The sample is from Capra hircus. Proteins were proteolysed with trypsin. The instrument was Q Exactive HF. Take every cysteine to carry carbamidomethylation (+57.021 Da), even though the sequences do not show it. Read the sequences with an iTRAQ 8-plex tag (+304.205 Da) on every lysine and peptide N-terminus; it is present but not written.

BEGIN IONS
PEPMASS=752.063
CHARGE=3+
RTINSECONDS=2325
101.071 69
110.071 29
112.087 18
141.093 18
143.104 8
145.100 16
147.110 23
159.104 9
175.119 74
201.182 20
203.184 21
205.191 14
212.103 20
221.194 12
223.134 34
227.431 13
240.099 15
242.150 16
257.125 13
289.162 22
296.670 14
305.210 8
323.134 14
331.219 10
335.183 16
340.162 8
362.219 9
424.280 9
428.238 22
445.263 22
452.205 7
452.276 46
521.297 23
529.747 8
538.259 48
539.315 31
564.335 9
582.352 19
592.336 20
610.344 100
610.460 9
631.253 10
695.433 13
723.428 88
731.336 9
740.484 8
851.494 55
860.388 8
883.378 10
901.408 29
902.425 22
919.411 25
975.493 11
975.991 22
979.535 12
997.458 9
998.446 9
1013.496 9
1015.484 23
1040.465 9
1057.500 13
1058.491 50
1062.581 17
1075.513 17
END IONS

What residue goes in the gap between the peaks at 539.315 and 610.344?
The distance between the peaks is 71.029, which fits the residue mass of alanine (A), 71.037.

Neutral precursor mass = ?
First m/z − 1.00728, then × 3: 2253.167 Da.

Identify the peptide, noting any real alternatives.
FSALQQTVPTESTDNRR
Posterior probability: 99%

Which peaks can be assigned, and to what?
imm Q 101.071
imm R-NH3 112.087
y1 175.119
y3²⁺ 223.134
internal LQ 242.150
internal QQ 257.125
intact tag 305.210
y2 331.219
a1 424.280
y3-NH3 428.238
y3 445.263
b1 452.276
b2-H2O 521.297
y9-NH3²⁺ 529.747
y9²⁺ 538.259
b2 539.315
a3 582.352
b3-H2O 592.336
b3 610.344
internal PTESTD 631.253
b4 723.428
y6-NH3 731.336
b5 851.494
y7-NH3 860.388
b6 979.535
y9-H2O 1057.500
y9-NH3 1058.491
b7-H2O 1062.581
y9 1075.513